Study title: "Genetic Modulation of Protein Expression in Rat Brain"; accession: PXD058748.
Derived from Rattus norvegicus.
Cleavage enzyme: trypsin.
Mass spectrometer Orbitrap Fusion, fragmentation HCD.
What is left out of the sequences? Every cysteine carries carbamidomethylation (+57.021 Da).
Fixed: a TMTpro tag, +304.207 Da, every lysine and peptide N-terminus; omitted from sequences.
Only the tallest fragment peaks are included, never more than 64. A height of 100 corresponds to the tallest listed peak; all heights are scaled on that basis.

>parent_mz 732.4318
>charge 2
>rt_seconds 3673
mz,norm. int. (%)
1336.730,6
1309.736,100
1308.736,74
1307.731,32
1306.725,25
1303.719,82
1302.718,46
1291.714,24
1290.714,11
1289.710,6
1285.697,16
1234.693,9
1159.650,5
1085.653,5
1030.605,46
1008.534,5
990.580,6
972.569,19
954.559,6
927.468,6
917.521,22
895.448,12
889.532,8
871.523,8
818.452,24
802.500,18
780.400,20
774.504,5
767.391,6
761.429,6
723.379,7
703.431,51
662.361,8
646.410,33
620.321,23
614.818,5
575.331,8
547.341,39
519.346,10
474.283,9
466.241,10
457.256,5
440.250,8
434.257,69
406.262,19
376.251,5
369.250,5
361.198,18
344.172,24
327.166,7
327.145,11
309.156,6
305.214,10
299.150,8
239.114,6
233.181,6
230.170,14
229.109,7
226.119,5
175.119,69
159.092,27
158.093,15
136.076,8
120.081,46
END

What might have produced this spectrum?
EIVGVSTIWR, 99%

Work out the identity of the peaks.
- 158.093: y1-NH3
- 159.092: Imm-W
- 175.119: y1
- 305.214: intact tag
- 344.172: y2-NH3
- 361.198: y2
- 369.250: int(IVGV)
- 406.262: a1
- 434.257: b1
- 457.256: y3-NH3
- 474.283: y3
- 519.346: a2
- 547.341: b2
- 575.331: y4
- 646.410: b3
- 662.361: y5
- 703.431: b4
- 761.429: y6
- 774.504: a5
- 802.500: b5
- 818.452: y7
- 871.523: b6-H2O
- 889.532: b6
- 917.521: y8
- 972.569: b7-H2O
- 990.580: b7
- 1030.605: y9
- 1085.653: b8-H2O

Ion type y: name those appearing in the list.
y1, y2, y3, y4, y5, y6, y7, y8 and y9.